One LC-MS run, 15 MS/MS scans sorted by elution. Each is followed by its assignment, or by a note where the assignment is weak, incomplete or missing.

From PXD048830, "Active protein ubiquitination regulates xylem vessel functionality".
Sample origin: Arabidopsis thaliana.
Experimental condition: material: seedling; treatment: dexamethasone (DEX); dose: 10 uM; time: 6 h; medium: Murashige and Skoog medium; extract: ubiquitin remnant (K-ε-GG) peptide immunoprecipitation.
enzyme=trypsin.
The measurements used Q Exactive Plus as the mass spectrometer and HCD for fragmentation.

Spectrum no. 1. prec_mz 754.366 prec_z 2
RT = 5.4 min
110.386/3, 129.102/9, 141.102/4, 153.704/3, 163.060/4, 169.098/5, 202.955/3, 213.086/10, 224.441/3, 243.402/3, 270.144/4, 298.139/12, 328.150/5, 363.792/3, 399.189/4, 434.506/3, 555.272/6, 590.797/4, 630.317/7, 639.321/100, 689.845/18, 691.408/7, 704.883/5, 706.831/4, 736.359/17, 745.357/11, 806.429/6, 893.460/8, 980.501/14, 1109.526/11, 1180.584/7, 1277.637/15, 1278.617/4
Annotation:
- y1-H2O, 129.102
- int(PA-CO), 141.102
- int(PA), 169.098
- b2-H2O, 213.086
- int(TPA), 270.144
- int(PAE), 298.139
- b3, 328.150
- b4, 399.189
- y9++, 555.272
- y10++, 590.797
- y11-H2O++, 630.317
- y11++, 639.321
- y12++, 689.845
- y5, 691.408
- precursor-H2O++, 745.357
- y6, 806.429
- y7, 893.460
- y8, 980.501
- y9, 1109.526
- y10, 1180.584
- y11, 1277.637
Best hit: [+42.0106]-STPAESSDSKSK[+114.0429]K 55%; or [+42.0106]-STPAESSDSK[+114.0429]SKK 40%
Too few site-determining ions to place the modification firmly.

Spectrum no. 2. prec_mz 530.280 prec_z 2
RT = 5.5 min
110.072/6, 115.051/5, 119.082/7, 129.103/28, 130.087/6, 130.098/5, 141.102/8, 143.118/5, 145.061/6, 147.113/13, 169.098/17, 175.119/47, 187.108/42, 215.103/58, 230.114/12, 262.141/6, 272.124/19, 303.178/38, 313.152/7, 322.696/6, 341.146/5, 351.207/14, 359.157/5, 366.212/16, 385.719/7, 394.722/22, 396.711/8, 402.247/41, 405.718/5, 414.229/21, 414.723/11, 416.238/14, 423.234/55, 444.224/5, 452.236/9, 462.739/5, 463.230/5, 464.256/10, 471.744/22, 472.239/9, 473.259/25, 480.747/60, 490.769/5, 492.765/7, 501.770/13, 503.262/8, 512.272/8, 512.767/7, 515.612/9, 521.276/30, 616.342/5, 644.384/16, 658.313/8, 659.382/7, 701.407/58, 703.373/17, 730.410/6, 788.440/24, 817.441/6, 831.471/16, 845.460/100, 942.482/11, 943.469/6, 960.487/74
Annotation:
- int(GS), 145.061
- y1, 175.119
- a2, 187.108
- b2, 215.103
- b3, 272.124
- y2, 303.178
- y4++, 322.696
- b4-H2O, 341.146
- y5++, 351.207
- b4, 359.157
- y6-H2O++, 385.719
- y6++, 394.722
- y3, 402.247
- y7-H2O++, 414.229
- y7-NH3++, 414.723
- y7++, 423.234
- int(GSGK[+114.0429]), 444.224
- y8-H2O++, 471.744
- y8-NH3++, 472.239
- y8++, 480.747
- precursor-H2O++, 521.276
- y4, 644.384
- b6, 658.313
- y5, 701.407
- y6, 788.440
- y7, 845.460
- y8-H2O, 942.482
- y8-NH3, 943.469
- y8, 960.487
Best hit: VDGSGK[+114.0429]VQR 99%

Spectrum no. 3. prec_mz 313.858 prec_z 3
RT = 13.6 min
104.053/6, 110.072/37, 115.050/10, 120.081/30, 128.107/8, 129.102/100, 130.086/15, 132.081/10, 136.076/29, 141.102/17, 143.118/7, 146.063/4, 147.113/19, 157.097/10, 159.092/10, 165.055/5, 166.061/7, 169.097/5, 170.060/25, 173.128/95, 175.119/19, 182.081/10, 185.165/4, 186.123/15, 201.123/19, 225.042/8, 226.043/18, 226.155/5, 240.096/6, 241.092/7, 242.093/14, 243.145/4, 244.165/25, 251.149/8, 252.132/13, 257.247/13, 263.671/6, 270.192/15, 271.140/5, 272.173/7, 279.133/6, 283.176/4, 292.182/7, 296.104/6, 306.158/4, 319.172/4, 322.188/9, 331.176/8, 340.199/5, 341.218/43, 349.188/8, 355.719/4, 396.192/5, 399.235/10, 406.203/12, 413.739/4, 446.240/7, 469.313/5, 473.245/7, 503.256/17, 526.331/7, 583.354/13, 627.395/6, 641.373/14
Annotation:
- y1-H2O, 129.102
- y1-NH3, 130.086
- y1, 147.113
- a2, 173.128
- b2, 201.123
- y2-H2O, 226.155
- y2, 244.165
- y4++, 292.182
- y3, 341.218
- int(GVK[+114.0429]), 399.235
- y4, 583.354
Best hit: SIGVK[+114.0429]PPK 99%

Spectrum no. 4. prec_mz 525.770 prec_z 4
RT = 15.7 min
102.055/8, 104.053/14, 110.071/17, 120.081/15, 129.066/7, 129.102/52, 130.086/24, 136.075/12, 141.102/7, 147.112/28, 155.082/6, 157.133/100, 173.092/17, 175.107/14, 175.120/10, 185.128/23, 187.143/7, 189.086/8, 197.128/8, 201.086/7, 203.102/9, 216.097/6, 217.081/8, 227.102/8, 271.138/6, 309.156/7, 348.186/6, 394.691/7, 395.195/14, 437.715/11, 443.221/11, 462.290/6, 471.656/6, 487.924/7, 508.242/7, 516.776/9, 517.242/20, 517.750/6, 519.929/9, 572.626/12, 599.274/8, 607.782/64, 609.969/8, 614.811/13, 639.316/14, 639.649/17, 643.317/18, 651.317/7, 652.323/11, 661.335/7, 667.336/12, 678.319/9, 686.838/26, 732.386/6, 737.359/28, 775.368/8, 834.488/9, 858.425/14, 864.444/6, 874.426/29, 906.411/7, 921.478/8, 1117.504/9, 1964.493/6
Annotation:
- imm E, 102.055
- y1-H2O, 129.102
- y1-NH3, 130.086
- y1, 147.112
- a2, 157.133
- b2, 185.128
- y4, 348.186
- y9++, 437.715
- int(AEK[+114.0429]), 443.221
- y16+++, 572.626
- y12++, 614.811
- y18+++, 639.316
- y18+++ isotope, 639.649
- y13++, 643.317
- y14-NH3++, 678.319
- y14++, 686.838
- y15++, 737.359
- y16++, 858.425
- y9, 874.426
Best hit: AIAEK[+114.0429]TSGPEKPVNESGSGK 90%

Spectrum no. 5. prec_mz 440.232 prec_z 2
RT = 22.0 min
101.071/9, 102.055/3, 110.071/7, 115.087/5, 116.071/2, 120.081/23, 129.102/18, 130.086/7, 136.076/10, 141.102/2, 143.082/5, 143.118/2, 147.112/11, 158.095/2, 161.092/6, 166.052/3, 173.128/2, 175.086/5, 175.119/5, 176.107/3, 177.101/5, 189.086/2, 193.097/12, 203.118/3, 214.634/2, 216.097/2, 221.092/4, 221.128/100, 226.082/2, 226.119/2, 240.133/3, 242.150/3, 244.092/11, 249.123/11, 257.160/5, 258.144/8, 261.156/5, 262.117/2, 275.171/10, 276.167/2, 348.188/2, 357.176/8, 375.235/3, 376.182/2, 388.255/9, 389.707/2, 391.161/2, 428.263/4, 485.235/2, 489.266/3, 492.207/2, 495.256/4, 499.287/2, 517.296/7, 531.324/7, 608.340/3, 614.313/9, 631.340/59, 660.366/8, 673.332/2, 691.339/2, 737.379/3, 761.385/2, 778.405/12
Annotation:
- imm Q, 101.071
- imm E, 102.055
- imm F, 120.081
- y1-H2O, 129.102
- y1-NH3, 130.086
- y1, 147.112
- int(NE-CO), 216.097
- a2, 221.128
- int(NE-H2O), 226.082
- int(LQ), 242.150
- int(NE), 244.092
- b2, 249.123
- y2-H2O, 257.160
- y2-NH3, 258.144
- int(FN), 262.117
- y2, 275.171
- int(NEL), 357.176
- y3, 388.255
- y6++, 389.707
- int(FNE), 391.161
- int(NELQ), 485.235
- b4, 492.207
- y4-H2O, 499.287
- y4, 517.296
- y5-NH3, 614.313
- y5, 631.340
- y6-NH3, 761.385
- y6, 778.405
Best hit: TFNELQK 99%

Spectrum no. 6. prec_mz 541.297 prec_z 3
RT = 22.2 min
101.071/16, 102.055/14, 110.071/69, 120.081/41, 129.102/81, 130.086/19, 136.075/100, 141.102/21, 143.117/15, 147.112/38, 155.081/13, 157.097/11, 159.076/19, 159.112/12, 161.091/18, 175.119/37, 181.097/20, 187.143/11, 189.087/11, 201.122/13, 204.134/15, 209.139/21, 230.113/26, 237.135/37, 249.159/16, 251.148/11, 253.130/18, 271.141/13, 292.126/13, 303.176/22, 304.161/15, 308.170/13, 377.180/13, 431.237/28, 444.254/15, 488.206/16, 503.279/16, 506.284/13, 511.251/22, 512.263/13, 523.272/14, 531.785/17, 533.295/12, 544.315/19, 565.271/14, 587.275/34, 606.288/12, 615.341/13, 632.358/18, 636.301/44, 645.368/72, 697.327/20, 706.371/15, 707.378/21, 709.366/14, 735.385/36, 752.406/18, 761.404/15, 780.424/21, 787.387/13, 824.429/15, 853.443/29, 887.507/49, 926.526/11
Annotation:
- imm Q, 101.071
- imm E, 102.055
- imm H, 110.071
- y1, 175.119
- a2, 209.139
- b2, 237.135
- y2, 303.176
- b3, 308.170
- y3, 431.237
- y6++, 444.254
- y4, 544.315
- b5, 565.271
- b6, 636.301
- y5, 645.368
- a7, 707.378
- b7, 735.385
- y6, 887.507
Best hit: HVAEQAVK[+114.0429]TIQQR 99%

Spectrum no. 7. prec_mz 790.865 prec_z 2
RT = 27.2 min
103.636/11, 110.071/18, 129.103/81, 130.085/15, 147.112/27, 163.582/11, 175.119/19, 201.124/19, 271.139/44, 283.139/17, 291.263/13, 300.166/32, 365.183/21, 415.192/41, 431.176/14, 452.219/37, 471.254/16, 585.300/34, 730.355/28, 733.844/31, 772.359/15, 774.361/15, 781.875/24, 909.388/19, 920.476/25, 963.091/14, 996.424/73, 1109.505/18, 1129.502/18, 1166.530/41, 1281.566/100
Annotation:
- y1-H2O, 129.103
- y1-NH3, 130.085
- y1, 147.112
- int(LS), 201.124
- b2-NH3, 283.139
- b2, 300.166
- y3, 365.183
- b3, 415.192
- int(LSDD), 431.176
- y4, 452.219
- b5, 585.300
- y8, 909.388
- y9, 996.424
- y10, 1109.505
- b10, 1129.502
- y11, 1166.530
- y12, 1281.566
Best hit: GK[+114.0429]DGLSDDQVSSMK 99%

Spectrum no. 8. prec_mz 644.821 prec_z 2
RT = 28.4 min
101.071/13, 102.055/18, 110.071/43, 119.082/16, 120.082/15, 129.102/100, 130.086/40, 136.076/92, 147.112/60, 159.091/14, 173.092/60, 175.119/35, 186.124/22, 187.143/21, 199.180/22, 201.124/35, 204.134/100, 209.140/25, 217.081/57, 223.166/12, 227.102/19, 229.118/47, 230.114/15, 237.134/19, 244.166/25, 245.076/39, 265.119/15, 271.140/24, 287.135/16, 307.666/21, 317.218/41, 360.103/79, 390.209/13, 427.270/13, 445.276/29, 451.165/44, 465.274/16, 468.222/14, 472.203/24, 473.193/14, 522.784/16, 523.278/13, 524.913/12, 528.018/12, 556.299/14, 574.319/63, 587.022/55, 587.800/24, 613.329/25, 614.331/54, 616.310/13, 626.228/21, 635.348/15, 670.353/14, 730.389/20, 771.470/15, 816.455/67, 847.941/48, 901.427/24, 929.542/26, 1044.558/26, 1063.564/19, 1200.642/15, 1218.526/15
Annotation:
- imm Q, 101.071
- imm E, 102.055
- y1-H2O, 129.102
- y1-NH3, 130.086
- y1, 147.112
- y2-H2O, 186.124
- y2, 204.134
- a2, 217.081
- b2, 245.076
- y3, 317.218
- b3, 360.103
- y4, 445.276
- y7++, 465.274
- b4, 473.193
- y8++, 522.784
- y5, 574.319
- int(LK[+114.0429]EQ), 613.329
- y6, 816.455
- y7, 929.542
- y8, 1044.558
Best hit: DEDLK[+114.0429]EQIGK 99%

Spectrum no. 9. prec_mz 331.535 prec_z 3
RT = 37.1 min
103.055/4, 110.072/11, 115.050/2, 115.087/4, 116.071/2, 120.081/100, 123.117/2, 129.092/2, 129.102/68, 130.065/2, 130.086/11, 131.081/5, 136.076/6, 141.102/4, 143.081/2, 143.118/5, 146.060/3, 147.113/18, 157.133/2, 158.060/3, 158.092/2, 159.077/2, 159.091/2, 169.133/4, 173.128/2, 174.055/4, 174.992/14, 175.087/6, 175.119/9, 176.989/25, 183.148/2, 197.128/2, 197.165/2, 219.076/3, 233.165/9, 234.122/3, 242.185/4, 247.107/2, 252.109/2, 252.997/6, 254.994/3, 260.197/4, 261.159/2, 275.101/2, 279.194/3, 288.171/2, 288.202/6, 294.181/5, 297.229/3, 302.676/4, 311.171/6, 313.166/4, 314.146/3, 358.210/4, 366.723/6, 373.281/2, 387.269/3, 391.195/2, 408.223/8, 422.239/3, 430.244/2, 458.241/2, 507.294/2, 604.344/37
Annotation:
- imm F, 120.081
- y1-H2O, 129.102
- y1-NH3, 130.086
- y1, 147.113
- int(PV-CO), 169.133
- int(PV), 197.128
- a2, 233.165
- int(LK), 242.185
- b2, 261.159
- y2, 294.181
- y5++, 302.676
- int(PVN), 311.171
- y6-NH3++, 358.210
- y6++, 366.723
- y3-NH3, 391.195
- y3, 408.223
- int(PVNF), 458.241
- y4, 507.294
- y5, 604.344
Best hit: FLKPVNFK 90%

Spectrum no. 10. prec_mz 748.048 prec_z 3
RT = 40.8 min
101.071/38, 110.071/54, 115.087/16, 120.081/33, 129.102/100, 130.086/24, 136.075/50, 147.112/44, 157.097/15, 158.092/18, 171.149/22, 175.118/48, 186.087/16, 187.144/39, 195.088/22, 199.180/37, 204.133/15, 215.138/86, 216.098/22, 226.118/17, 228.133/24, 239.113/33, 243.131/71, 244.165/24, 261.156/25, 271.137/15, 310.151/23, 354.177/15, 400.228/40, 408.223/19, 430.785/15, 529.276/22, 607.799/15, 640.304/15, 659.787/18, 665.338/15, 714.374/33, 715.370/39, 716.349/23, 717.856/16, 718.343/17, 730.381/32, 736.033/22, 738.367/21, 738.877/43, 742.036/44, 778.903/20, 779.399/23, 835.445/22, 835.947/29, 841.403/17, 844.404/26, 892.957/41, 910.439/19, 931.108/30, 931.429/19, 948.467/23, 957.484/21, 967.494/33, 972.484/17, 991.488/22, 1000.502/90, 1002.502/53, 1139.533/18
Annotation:
- imm Q, 101.071
- y1-NH3, 158.092
- y1, 175.118
- a2, 215.138
- b2, 243.131
- y3, 400.228
- y4, 529.276
- y6, 715.370
- precursor-H2O+++, 742.036
- y12++, 778.903
- y12++ isotope, 779.399
- y13++, 835.445
- y13++ isotope, 835.947
- y7, 844.404
- y14++, 892.957
- y15-NH3++, 948.467
- y8, 957.484
- y16-H2O++, 991.488
- y16++, 1000.502
- b9-H2O, 1139.533
Best hit: LESQDLK[+114.0429]NDKLESVEPQR 55%; or LESQDLKNDK[+114.0429]LESVEPQR 40%
Too few site-determining ions to place the modification firmly.

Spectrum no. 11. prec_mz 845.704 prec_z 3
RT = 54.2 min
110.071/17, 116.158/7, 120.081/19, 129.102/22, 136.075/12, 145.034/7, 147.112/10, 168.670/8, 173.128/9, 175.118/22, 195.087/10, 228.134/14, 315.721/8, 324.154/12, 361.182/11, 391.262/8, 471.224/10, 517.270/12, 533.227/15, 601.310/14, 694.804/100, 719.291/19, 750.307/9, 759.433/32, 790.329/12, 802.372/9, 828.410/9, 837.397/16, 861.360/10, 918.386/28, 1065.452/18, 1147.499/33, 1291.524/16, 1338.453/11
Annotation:
- imm F, 120.081
- y1, 175.118
- int(GLG), 228.134
- int(EPP), 324.154
- y3, 361.182
- int(PPEF), 471.224
- y5, 533.227
- b5, 601.310
- y14++, 694.804
- y7, 719.291
- y8, 790.329
- y9, 861.360
- y10, 918.386
- y11, 1065.452
- b11, 1147.499
Best hit: MGLGK[+114.0429]SDTGGEPPEFGAAADGDADR 90%

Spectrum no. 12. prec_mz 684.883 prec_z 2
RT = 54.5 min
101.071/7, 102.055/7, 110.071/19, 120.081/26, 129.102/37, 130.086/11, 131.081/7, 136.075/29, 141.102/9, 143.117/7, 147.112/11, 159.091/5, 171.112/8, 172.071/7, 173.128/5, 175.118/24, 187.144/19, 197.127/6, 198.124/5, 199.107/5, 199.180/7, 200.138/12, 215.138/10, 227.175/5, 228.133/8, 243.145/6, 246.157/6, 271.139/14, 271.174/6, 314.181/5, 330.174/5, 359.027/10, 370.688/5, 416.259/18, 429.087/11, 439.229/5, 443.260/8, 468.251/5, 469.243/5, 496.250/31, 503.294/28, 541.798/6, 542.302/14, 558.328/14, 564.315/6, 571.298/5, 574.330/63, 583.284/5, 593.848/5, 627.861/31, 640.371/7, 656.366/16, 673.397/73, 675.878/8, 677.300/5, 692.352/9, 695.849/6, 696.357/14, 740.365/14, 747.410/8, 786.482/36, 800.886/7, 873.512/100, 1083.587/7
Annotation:
- imm Q, 101.071
- int(VA-CO), 143.117
- int(VA), 171.112
- y1, 175.118
- y2, 246.157
- int(AK[+114.0429]), 314.181
- int(K[+114.0429]S), 330.174
- y4, 416.259
- int(K[+114.0429]SI), 443.260
- b9-H2O++, 468.251
- b4, 496.250
- y5, 503.294
- y10++, 558.328
- y6, 574.330
- b5, 583.284
- y11++, 593.848
- y7-NH3, 656.366
- y7, 673.397
- precursor-H2O++, 675.878
- b6, 696.357
- y8, 786.482
- y9, 873.512
Best hit: [-17.0265]-QAAK[+114.0429]SIVASGLAR 99%

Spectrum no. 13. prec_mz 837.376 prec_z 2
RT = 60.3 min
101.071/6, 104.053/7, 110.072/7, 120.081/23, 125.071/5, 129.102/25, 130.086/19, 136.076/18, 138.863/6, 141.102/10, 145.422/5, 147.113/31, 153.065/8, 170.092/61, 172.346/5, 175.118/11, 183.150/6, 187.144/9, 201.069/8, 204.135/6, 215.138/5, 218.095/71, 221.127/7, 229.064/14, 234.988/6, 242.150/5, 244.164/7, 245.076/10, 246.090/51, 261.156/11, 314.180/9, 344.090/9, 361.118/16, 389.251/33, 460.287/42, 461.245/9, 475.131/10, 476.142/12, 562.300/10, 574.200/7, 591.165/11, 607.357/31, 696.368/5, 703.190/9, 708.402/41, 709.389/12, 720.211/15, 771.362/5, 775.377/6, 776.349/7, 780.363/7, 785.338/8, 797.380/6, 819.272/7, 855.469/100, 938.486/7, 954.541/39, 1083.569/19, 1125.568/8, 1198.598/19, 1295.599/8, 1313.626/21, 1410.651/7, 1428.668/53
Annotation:
- imm M, 104.053
- imm F, 120.081
- y1-H2O, 129.102
- y1-NH3, 130.086
- y1, 147.113
- a2, 218.095
- b2-NH3, 229.064
- int(DE), 245.076
- b2, 246.090
- int(AK[+114.0429]), 314.180
- b3-NH3, 344.090
- b3, 361.118
- y2, 389.251
- y3, 460.287
- int(DDDE), 475.131
- b4, 476.142
- int(TFAK[+114.0429]), 562.300
- b5, 591.165
- y4, 607.357
- b6-NH3, 703.190
- y5, 708.402
- b6, 720.211
- y12-H2O++, 771.362
- y12++, 780.363
- b7, 819.272
- y6, 855.469
- y7, 954.541
- y8, 1083.569
- y9, 1198.598
- y10, 1313.626
- y11-H2O, 1410.651
- y11, 1428.668
Best hit: NMDDDEVFTFAK[+114.0429]K 99%

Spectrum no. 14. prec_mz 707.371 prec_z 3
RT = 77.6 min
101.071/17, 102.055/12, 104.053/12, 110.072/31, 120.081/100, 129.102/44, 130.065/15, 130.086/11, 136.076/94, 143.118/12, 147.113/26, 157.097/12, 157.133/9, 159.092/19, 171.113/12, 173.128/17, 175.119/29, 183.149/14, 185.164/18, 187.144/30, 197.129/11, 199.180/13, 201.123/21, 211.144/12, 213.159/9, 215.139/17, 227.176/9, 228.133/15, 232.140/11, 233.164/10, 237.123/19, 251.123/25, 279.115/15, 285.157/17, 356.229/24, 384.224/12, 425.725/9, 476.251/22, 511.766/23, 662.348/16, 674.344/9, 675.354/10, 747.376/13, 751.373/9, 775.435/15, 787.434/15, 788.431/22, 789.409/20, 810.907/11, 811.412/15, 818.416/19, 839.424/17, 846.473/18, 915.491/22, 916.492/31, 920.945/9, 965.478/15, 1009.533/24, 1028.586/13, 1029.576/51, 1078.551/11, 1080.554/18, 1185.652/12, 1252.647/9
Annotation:
- y1-H2O, 129.102
- y1-NH3, 130.086
- imm Y, 136.076
- y1, 147.113
- a2, 157.097
- a3, 228.133
- y5, 662.348
- b10-H2O, 751.373
- y6, 775.435
- y7, 846.473
- y8, 1009.533
- y9, 1080.554
- y11, 1252.647
Best hit: SPAAAAAAASVTAAYAIAK[+114.0429]SDK 90%
Further peaks fit a co-eluting peptide: GGIGVIQIDEAALR (2+), giving y1 175.119, b4 285.157, b5 384.224, y6 674.344, y7 787.434, y8 915.491

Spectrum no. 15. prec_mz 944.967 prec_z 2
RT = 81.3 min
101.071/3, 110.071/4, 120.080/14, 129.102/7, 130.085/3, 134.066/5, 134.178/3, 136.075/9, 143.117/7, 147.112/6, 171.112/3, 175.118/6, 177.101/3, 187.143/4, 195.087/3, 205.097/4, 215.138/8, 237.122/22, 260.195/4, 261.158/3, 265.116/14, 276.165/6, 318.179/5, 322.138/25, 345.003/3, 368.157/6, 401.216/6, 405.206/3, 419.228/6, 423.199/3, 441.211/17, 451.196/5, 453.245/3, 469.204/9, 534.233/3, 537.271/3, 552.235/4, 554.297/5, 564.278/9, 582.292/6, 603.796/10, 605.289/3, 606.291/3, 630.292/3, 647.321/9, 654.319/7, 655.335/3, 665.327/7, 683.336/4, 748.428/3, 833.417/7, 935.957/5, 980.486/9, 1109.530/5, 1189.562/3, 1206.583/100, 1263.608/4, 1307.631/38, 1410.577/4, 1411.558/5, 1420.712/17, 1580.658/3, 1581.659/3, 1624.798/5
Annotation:
- imm F, 120.080
- imm Y, 136.075
- y1, 175.118
- int(GF-CO), 177.101
- int(LT-CO), 187.143
- int(GF), 205.097
- int(LT), 215.138
- a2, 237.122
- int(FL), 261.158
- b2, 265.116
- y2, 276.165
- int(GFL), 318.179
- b3, 322.138
- int(YGF), 368.157
- y3, 405.206
- int(GFLT), 419.228
- a4, 441.211
- b4-H2O, 451.196
- b4, 469.204
- a5, 554.297
- b5-H2O, 564.278
- b5, 582.292
- y8++, 603.796
- y9++, 654.319
- b6-H2O, 665.327
- b6, 683.336
- y5, 833.417
- precursor-H2O++, 935.957
- y6, 980.486
- y7, 1109.530
- y8-NH3, 1189.562
- y8, 1206.583
- y9, 1307.631
- y10, 1420.712
- y12, 1624.798
Best hit: TYGFLTPEFWK[+114.0429]ETR 99%